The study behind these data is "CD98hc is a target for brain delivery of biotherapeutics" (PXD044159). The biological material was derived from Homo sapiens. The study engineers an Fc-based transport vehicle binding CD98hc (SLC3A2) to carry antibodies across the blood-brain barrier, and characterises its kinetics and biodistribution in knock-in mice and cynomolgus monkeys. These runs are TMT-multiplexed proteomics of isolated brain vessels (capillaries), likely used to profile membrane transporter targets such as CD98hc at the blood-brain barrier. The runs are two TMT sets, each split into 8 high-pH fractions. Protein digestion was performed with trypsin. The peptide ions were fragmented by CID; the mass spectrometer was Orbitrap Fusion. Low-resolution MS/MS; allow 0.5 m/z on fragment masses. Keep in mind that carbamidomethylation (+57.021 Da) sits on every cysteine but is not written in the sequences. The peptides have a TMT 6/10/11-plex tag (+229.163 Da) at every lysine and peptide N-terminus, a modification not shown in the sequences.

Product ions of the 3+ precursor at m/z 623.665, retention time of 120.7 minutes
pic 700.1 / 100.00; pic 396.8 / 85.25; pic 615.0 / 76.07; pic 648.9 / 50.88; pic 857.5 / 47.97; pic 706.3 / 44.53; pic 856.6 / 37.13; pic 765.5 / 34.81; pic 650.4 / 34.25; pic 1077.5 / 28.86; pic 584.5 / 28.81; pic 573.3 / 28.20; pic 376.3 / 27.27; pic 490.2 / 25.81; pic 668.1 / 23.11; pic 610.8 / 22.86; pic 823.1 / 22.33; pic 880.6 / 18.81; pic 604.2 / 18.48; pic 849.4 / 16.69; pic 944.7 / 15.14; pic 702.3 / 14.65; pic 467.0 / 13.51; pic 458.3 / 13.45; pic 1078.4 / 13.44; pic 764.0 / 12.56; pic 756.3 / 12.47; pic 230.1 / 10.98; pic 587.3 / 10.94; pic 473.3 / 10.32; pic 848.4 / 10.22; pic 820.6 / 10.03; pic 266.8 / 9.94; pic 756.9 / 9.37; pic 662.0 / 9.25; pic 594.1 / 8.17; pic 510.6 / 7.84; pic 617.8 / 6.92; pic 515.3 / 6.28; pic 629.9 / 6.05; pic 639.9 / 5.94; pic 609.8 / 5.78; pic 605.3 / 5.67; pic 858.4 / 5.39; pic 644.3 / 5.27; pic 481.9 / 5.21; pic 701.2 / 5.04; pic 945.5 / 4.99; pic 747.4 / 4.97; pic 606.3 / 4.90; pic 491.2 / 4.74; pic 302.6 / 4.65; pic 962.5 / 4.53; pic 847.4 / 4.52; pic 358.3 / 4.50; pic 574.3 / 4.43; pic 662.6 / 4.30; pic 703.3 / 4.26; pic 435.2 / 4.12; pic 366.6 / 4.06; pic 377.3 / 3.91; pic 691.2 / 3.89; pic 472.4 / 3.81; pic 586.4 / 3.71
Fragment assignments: 396.8 -> y4(2+); 648.9 -> y8(2+); 706.3 -> y9(2+); 1077.5 -> b7; 584.5 -> y7(2+); 573.3 -> b3; 376.3 -> y1; 849.4 -> b5; 702.3 -> b4; 458.3 -> b2; 1078.4 -> b7+i; 764.0 -> y10(2+); 266.8 -> y2(2+); 515.3 -> y2-NH3; 639.9 -> y8-H2O(2+); 644.3 -> y3-NH3; 481.9 -> b6(2+); 747.4 -> b10(2+); 962.5 -> b6; 358.3 -> y1-H2O; 574.3 -> b3+i; 703.3 -> b4+i; 377.3 -> y1+i
Candidate: LDDEFLDMERK [0.99]
Calculated mass: 1867.9755 Da
Matched intensity: 39%
Bonds covered: 9 of 10
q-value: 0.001
From protein: Endophilin-A3 (SH3GL3, Q99963)